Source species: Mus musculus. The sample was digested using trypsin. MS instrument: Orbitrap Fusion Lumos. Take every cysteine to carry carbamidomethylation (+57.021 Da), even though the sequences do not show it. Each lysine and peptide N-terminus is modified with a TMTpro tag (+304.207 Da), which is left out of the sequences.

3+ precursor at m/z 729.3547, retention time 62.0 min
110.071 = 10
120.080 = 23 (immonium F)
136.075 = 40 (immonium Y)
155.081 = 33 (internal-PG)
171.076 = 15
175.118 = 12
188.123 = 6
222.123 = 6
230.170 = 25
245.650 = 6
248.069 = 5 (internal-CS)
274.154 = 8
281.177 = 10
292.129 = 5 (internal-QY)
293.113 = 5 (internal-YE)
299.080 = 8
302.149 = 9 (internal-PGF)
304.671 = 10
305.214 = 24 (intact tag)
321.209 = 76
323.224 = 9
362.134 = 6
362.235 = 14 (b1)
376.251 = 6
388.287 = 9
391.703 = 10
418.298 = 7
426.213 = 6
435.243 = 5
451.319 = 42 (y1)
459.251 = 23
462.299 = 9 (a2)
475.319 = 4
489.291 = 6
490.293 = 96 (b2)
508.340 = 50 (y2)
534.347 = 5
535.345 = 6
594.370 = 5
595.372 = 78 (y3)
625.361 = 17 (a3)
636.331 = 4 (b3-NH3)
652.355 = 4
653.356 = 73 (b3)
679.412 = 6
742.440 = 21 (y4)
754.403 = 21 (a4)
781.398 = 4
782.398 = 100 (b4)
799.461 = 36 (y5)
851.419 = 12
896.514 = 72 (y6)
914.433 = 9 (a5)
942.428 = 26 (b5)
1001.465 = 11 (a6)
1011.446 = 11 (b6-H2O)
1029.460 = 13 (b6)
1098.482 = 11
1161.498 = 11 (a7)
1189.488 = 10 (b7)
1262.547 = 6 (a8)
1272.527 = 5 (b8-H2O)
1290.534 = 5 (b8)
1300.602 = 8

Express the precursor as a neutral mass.
Applying (m/z − 1.00728) × 3 yields 2185.042 Da.

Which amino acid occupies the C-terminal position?
Lysine, written K.

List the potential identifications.
GQYECSCTPGFSGK
Probability: 0.99
Runners-up: -

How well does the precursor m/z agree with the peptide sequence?
Calculation gives m/z 729.3549, hence an error of -0.3 ppm.

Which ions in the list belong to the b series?
b1, b2, b3, b4, b5, b6, b7 and b8.

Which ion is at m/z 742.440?
m/z 742.440 represents y4, namely the last 4 residues (FSGK), charge 1+.